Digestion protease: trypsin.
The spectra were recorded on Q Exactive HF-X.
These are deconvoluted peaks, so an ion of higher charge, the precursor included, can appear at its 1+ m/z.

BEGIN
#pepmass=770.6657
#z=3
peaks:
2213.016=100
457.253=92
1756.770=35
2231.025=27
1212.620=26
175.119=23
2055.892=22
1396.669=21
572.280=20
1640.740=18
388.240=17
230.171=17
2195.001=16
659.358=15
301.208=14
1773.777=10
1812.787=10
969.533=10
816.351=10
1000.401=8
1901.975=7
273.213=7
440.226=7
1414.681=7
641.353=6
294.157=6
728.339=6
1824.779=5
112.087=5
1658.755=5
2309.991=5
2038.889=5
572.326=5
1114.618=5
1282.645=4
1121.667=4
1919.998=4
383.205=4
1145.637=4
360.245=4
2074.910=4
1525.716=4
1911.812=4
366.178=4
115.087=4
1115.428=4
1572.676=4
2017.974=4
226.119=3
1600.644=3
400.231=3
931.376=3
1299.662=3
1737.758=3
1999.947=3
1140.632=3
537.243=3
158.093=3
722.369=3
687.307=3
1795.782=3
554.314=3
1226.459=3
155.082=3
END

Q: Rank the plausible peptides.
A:
- (tmt)-ASPSSPGRQDS(ph)DEDDGPQR (99%)

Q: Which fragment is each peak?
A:
- 112.087: imm R-NH3
- 155.082: int(PG)
- 158.093: y1-NH3
- 175.119: y1
- 226.119: int(PQ)
- 230.171: cleaved tag
- 273.213: a1
- 301.208: b1
- 360.245: a2
- 383.205: y3-NH3
- 388.240: b2
- 400.231: y3
- 440.226: y4-NH3
- 457.253: y4
- 554.314: b4-H2O
- 572.280: y5
- 572.326: b4
- 641.353: b5-H2O
- 659.358: b5
- 687.307: y6
- 816.351: y7
- 931.376: y8
- 969.533: b8
- 1000.401: y9-H3PO4
- 1115.428: y10-H3PO4
- 1212.620: b10
- 1396.669: b12-H3PO4
- 1525.716: b13-H3PO4
- 1640.740: b14-H3PO4
- 1812.787: b16-H3PO4
- 1824.779: y17-H3PO4
- 1911.812: y18-H3PO4
- 2309.991: prec

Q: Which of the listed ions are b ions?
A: b1, b2, b4, b5, b8 and b10.

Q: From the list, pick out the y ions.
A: y1, y3, y4, y5, y6, y7 and y8.

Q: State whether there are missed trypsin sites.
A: 1 missed, following R8.

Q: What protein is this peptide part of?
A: Tight junction protein ZO-3 (TJP3, O95049), residues 102 to 120.